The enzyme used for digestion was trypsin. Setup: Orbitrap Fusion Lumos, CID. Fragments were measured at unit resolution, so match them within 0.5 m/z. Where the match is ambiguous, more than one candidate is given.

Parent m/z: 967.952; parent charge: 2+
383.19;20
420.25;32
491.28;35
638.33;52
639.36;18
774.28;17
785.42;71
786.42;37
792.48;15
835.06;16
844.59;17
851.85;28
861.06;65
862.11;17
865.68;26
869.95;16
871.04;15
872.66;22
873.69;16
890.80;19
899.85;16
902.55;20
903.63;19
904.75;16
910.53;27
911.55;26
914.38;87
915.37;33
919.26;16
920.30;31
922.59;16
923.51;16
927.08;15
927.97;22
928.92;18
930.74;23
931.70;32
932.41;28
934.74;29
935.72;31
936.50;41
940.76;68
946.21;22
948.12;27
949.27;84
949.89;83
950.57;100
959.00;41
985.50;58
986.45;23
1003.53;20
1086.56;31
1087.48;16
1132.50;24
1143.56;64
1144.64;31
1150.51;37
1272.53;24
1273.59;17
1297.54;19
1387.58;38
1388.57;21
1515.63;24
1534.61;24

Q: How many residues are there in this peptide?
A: 17 amino acid residues.

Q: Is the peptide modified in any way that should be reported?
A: No.

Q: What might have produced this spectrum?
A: LTWFDEGTAEFFAGSTR (prob. 99%)

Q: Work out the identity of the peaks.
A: 950.57 b8 | 914.38 y8 | 785.42 y7 | 861.06 y15 2+ | 1143.56 y11 | 985.50 y9 | 638.33 y6 | 959.00 parent-H2O 2+ | 1387.58 y13 | 1150.51 b10 | 786.42 y7 M+1 | 491.28 y5 | 915.37 y8 M+1 | 420.25 y4 | 1086.56 y10 | 1144.64 y11 M+1 | 932.41 b8-H2O | 1272.53 y12 | 1132.50 b10-H2O | 1515.63 b13 | 1534.61 y14 | 986.45 y9 M+1 | 1388.57 y13 M+1 | 1003.53 b9-H2O | 383.19 b3-H2O | 902.55 y16-H2O 2+ | 1297.54 b11 | 639.36 y6 M+1 | 1273.59 y12 M+1 | 774.28 b6-H2O | 1087.48 y10 M+1 | 792.48 b6

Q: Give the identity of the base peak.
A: mz=950.57; ion=b8; description=the first 8 residues (LTWFDEGT), charge 1+

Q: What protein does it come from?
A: Collagenase ColG (colG, Q9X721, Hathewaya histolytica), residues 550 to 566.

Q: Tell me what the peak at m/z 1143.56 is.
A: The signal at m/z 1143.56 is annotated y11: the last 11 residues (GTAEFFAGSTR), charge 1+.